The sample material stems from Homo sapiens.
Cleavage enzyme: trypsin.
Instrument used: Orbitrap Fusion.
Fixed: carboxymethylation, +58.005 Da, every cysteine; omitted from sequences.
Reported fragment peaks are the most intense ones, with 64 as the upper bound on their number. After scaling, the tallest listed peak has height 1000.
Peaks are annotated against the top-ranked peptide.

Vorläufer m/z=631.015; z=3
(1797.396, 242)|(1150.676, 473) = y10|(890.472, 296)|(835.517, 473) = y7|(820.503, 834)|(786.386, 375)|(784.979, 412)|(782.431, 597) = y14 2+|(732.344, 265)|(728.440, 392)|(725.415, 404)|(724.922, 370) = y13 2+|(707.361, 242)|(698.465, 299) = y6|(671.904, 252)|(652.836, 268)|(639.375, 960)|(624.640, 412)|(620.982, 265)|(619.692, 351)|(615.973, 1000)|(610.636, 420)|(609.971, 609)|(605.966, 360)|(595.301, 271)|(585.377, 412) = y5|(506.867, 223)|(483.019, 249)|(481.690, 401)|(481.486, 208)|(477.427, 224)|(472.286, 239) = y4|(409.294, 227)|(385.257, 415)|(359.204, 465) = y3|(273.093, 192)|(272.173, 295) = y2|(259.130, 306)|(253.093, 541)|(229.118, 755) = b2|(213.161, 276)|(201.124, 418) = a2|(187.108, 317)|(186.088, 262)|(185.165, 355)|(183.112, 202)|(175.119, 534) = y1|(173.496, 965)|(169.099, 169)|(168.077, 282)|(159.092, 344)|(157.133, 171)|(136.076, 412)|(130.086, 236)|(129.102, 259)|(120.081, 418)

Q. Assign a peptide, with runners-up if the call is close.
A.
- LDVDGQIDSIHLLLSPR (0.99)

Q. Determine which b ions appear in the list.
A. b2.

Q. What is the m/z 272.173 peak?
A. m/z 272.173 is due to y2, that is, the last 2 residues (PR), charge 1+.

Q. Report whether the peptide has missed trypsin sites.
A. Zero.

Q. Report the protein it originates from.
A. Autophagy-related protein 2 homolog B (ATG2B, Q96BY7), residues 309 to 325.